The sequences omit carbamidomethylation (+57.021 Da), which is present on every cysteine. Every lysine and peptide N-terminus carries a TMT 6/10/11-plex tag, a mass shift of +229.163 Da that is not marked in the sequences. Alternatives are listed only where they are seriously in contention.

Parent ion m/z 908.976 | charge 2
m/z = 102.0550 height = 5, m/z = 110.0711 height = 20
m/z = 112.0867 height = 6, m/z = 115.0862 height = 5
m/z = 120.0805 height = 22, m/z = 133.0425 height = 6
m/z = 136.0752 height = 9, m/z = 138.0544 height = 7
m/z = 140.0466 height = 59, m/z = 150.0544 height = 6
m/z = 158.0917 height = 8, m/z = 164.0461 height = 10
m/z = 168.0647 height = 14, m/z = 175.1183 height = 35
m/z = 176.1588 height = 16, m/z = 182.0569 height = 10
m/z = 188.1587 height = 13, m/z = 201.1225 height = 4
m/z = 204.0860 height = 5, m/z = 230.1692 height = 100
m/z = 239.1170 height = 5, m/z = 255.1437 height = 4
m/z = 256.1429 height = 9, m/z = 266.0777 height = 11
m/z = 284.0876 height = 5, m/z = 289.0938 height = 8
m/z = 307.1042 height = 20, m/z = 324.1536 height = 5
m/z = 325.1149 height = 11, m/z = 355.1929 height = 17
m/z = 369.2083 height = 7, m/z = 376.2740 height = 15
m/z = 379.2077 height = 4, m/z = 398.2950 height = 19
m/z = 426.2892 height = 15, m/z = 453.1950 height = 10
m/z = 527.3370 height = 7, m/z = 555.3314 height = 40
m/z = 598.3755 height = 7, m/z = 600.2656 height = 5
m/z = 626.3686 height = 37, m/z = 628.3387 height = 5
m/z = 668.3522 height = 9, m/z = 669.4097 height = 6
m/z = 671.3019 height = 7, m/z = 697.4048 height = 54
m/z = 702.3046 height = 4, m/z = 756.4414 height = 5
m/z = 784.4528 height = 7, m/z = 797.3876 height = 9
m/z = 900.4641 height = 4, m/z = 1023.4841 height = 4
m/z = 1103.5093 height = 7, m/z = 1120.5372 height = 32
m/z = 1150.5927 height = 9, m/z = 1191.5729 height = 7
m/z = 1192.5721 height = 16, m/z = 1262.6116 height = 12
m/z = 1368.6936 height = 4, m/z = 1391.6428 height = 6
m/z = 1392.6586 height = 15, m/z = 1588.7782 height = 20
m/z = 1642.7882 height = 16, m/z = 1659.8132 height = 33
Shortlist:
1. PVEAAPPEEFAAGFR (prob. 99%)
Modified residues: only the fixed ones; Calculated monoisotopic mass: 1815.9358 Da; Explained intensity: 53%; Backbone bonds with an ion: 9 of 14; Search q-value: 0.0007; Source protein: DUF4795 domain-containing protein (NEMVEDRAFT_v1g211802, A7SG74); Organism: Nematostella vectensis
Identified fragments:
ion	m/z
imm E	102.0550
imm R-NH3	112.0867
imm F	120.0805
y1-NH3	158.0917
y1	175.1183
whole tag	230.1692
int(PPE)	324.1536
y3	379.2077
a2	398.2950
b2	426.2892
int(PPEE)	453.1950
a3	527.3370
b3	555.3314
a4	598.3755
int(PPEEF)	600.2656
b4	626.3686
y6	668.3522
a5	669.4097
int(PPEEFA)	671.3019
b5	697.4048
y7	797.3876
parent-NH3++	900.4641
y9	1023.4841
y10-NH3	1103.5093
y10	1120.5372
y11	1191.5729
y12	1262.6116
y13	1391.6428

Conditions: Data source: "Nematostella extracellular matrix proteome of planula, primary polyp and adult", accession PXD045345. The sample originates from Nematostella vectensis. Recorded for this sample: material: decellularized mesoglea (extracellular matrix). Proteolysis: trypsin. These spectra were measured on Q Exactive.